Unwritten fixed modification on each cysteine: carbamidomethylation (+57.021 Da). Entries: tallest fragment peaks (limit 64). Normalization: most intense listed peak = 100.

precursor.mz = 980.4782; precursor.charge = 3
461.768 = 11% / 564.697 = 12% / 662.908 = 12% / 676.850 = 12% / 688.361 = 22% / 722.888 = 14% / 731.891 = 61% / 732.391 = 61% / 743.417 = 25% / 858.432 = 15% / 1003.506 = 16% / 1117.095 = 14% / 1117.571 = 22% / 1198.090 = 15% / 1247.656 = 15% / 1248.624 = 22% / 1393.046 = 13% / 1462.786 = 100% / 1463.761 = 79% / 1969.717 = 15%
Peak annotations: 743.42 = y7; 858.43 = y8 +D; 1462.79 = y14; 731.89 = y14^2; 1003.51 = y19^2; 1117.10 = y22^2 +GGL; 722.89 = y14-18^2; 732.39 = y14^2 13C
Ranking:
- AESSATCGGLDSLLDPHGSLLDAQNLAAR, 60%
- none of these, 40%
Neutral mass: 2938.413 Da

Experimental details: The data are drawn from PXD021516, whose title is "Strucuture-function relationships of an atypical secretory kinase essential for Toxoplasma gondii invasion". This sample is of Toxoplasma gondii GT1 origin. Toxoplasma gondii tachyzoites with the rhoptry kinase RON13 knocked down were compared with parental parasites. RON4 was immunoprecipitated and analysed by mass spectrometry to study the RON complex. The study aims to show how RON13 affects phosphorylation and invasion. Protein cleavage by trypsin. Mass spectrometer: Q Exactive Plus.